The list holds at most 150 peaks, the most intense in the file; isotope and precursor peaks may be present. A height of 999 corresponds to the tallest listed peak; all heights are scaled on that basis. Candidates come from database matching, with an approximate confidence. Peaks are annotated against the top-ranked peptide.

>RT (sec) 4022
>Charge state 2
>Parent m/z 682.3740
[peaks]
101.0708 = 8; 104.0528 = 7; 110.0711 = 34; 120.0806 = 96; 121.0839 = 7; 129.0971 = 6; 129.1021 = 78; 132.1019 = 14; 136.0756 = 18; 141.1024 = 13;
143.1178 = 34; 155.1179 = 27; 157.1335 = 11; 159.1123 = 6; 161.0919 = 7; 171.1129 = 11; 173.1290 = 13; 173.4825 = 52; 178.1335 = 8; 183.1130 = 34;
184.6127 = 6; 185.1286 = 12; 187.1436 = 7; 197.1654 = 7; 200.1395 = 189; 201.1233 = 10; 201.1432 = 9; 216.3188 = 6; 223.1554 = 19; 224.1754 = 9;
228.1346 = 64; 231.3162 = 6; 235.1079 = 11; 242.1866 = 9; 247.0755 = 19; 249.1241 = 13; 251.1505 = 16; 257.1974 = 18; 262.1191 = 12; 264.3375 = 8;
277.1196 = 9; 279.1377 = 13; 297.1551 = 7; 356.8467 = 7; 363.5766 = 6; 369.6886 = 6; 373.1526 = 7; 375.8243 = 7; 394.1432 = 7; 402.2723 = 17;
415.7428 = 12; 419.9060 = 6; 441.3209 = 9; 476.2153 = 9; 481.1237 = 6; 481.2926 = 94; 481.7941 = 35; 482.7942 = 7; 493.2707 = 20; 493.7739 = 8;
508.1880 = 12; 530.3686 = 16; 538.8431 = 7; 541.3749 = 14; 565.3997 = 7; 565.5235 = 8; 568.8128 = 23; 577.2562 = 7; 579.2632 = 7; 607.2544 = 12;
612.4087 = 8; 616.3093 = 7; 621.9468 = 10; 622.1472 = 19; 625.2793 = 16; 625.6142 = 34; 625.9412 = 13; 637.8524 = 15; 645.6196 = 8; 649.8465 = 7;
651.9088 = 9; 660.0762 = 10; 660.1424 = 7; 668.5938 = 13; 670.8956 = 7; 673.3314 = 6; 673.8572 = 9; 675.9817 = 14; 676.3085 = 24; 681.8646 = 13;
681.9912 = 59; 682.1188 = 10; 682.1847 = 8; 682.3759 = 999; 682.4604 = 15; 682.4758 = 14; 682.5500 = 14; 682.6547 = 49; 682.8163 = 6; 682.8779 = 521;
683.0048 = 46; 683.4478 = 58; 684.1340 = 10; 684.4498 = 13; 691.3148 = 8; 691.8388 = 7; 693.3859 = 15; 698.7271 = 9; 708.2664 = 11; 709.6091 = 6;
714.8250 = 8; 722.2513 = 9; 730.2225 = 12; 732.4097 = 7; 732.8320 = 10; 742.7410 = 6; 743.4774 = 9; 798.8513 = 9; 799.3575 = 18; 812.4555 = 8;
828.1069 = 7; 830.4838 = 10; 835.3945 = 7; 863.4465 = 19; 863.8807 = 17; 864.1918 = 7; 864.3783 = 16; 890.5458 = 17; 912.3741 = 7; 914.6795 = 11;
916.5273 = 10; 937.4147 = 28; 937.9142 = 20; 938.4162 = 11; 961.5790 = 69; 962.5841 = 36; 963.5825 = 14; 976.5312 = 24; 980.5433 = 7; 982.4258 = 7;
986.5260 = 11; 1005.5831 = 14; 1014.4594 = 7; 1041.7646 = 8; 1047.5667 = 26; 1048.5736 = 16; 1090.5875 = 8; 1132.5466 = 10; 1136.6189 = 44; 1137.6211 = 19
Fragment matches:
M immonium	104.0528
F immonium	120.0806
F immonium isotope	121.0839
y2+	161.0919
a2+	200.1395
a2+ isotope	201.1432
b2+	228.1346
int MDF	394.1432
y4+	402.2723
int KKLA	441.3209
int DFNV	476.2153
int MDFN	508.1880
y5+	530.3686
y10++	568.8128
y6-NH3+	612.4087
b11++	637.8524
parent-NH3++	673.8572
parent++	682.3759
y7+	743.4774
y8+	890.5458
y9+	1005.5831
b9+	1090.5875
y10+	1136.6189
y10+ isotope	1137.6211
Leading candidate: NIMDFNVKKLAA [near certain]
Precursor error: +0.4 ppm
Explained intensity: 40%
Bond coverage: 9 of 11
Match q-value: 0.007
Taxon: Homo sapiens
Residues the ladder does not order: N1-I2, N6-V7

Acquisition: The sample material stems from Homo sapiens. Conditions of this sample: run type: fraction series; strain: SK-N-MC expressing HLA-A*02:01; material: cells; health: Ewing sarcoma; treatment: interferon gamma; dose: 100 IU/mL; time: 24 h; extract: HLA class I peptides (bb7.2 immunoprecipitation); fraction: 4. Note that the peptides were measured with no protease digestion. Spectra from Orbitrap Fusion, fragmentation method HCD.